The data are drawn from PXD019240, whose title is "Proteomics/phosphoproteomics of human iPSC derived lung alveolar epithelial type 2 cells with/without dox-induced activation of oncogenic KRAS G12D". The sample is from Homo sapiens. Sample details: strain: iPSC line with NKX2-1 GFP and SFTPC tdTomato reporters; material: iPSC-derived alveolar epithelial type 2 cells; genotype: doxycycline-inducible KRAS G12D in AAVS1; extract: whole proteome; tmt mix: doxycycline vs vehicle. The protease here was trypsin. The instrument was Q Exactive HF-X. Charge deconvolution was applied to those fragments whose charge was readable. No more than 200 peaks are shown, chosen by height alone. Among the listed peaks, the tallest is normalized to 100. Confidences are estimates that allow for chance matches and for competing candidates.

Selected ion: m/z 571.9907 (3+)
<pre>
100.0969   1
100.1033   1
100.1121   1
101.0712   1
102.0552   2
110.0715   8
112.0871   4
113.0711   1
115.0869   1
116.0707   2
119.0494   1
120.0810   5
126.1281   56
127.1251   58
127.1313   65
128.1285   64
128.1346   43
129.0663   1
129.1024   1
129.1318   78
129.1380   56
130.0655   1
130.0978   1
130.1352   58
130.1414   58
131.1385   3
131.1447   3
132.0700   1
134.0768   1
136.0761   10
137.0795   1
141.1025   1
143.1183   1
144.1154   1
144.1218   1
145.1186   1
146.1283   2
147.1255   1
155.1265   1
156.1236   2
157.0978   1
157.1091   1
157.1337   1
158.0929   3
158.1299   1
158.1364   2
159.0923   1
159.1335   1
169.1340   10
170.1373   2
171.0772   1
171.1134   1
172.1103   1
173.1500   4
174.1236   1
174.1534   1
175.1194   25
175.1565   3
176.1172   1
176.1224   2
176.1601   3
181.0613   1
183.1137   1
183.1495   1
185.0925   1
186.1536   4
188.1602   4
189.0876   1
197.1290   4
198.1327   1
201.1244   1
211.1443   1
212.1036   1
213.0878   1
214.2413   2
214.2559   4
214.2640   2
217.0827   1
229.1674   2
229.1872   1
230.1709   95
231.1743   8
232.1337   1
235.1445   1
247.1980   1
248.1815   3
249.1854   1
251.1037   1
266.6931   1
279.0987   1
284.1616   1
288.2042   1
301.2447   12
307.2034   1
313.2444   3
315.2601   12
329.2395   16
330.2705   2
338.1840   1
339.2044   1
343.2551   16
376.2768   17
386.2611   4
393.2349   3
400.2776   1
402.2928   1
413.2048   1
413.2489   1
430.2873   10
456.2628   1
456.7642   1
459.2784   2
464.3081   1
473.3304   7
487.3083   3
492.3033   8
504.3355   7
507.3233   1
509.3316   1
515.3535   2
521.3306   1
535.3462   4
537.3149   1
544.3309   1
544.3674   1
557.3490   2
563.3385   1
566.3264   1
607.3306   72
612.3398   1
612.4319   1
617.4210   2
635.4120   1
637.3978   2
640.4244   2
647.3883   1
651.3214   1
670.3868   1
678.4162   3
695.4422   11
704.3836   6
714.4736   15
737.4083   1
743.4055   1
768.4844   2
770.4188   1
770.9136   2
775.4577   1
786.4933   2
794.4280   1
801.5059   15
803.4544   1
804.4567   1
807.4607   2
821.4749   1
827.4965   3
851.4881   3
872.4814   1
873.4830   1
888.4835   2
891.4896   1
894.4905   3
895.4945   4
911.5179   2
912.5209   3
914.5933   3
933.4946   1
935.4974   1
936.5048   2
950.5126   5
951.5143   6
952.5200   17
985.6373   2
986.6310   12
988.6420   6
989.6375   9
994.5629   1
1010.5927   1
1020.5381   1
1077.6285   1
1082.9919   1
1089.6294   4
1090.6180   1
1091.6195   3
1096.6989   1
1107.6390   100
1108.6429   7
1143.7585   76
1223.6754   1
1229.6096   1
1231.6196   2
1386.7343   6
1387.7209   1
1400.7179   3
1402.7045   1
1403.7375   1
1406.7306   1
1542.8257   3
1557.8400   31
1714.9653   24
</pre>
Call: [TMT6plex]-VYDPVSEYK[TMT6plex]R (0.99)
Modified residues: a TMT 6/10/11-plex tag on the N-terminus and a TMT 6/10/11-plex tag on K9
Theoretical neutral mass: 1712.9503 Da
Mass error: -0.0 ppm
Explained intensity: 66%
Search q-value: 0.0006
Organism: Homo sapiens
Neutral mass: 1712.950 Da
Order taken from the database: S6-E7
Annotated peaks: 175.1194 -> y1, 266.6931 -> y2(2+), 695.4422 -> y3, 911.5179 -> y5, 456.2628 -> y5(2+), 1010.5927 -> y6, 1107.6390 -> y7, 329.2395 -> b1, 492.3033 -> b2, 607.3306 -> b3, 704.3836 -> b4, 803.4544 -> b5, 157.1091 -> y1-H2O, 158.0929 -> y1-NH3, 515.3535 -> y2-NH3, 678.4162 -> y3-NH3, 807.4607 -> y4-NH3, 894.4905 -> y5-NH3, 1089.6294 -> y7-H2O, 1090.6180 -> y7-NH3, 872.4814 -> b6-H2O, 301.2447 -> a1, 464.3081 -> a2, 775.4577 -> a5, 284.1616 -> int(PVS), 413.2048 -> int(PVSE), 737.4083 -> int(SEYK[TMT6plex]), 102.0552 -> E immonium, 112.0871 -> R-NH3 immonium, 136.0761 -> Y immonium, 230.1709 -> whole tag, 126.1281 -> reporter, 127.1251 -> reporter, 127.1313 -> reporter, 128.1285 -> reporter, 128.1346 -> reporter, 129.1318 -> reporter, 129.1380 -> reporter, 130.1352 -> reporter, 130.1414 -> reporter, 131.1385 -> reporter, 131.1447 -> reporter, 137.0795 -> Y immonium+i, 176.1224 -> y1+i, 231.1743 -> whole tag+i, 1108.6429 -> y7+i